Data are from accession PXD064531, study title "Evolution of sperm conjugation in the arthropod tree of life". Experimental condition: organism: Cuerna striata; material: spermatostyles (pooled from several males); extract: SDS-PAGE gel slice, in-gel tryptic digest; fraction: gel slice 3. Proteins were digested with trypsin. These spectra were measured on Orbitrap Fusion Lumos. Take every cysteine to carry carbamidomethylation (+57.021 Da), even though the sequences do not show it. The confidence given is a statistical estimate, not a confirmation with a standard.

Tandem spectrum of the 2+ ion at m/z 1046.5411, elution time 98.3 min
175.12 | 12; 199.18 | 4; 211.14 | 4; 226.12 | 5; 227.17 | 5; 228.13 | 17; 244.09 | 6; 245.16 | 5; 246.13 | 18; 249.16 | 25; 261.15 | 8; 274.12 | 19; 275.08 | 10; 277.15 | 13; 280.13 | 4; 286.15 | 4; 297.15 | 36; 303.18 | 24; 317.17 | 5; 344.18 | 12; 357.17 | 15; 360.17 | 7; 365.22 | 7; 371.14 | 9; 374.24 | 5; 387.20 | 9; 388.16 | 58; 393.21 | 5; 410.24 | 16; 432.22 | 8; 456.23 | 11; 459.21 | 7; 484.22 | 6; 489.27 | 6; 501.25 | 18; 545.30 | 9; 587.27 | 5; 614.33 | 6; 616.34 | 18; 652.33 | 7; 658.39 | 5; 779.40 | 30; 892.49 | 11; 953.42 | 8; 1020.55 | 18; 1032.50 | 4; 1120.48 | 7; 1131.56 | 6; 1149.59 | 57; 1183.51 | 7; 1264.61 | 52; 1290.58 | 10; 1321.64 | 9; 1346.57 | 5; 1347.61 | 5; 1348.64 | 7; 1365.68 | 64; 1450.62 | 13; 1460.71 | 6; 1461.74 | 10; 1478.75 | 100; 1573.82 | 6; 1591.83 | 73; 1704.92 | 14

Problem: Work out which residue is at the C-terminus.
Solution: Arginine (R)

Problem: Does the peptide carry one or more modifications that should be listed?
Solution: No, none.

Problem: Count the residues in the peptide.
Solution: The peptide is 17 residues long.

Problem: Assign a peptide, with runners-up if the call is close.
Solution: LNCILLTDEQIYALEQR
Posterior probability: 0.99
Competing matches: none

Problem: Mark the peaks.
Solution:
mz,ion
175.12,y(1)+
303.18,y(2)+
432.22,y(3)+
545.30,y(4)+
616.34,y(5)+
779.40,y(6)+
892.49,y(7)+
1020.55,y(8)+
1149.59,y(9)+
1264.61,y(10)+
1478.75,y(12)+
1591.83,y(13)+
1704.92,y(14)+
228.13,b(2)+
388.16,b(3)+
501.25,b(4)+
614.33,b(5)+
286.15,y(2)-NH3+
1348.64,y(11)-NH3+
1573.82,y(13)-H2O+
371.14,b(3)-NH3+
484.22,b(4)-NH3+
360.17,a(3)+
199.18,IL-CO internal
227.17,IL internal
246.13,CI-CO internal
274.12,CI internal
275.08,NC internal
387.20,CIL internal
Likely interfering peptide: YILDQLYTEADDYDINK, 2+, precursor 1046.49. Ions: y(2)+ 261.15, b(2)+ 277.15, y(3)+ 374.24, y(4)+ 489.27, y(5)+ 652.33, y(8)+ 953.42, y(10)+ 1183.51, y(11)+ 1346.57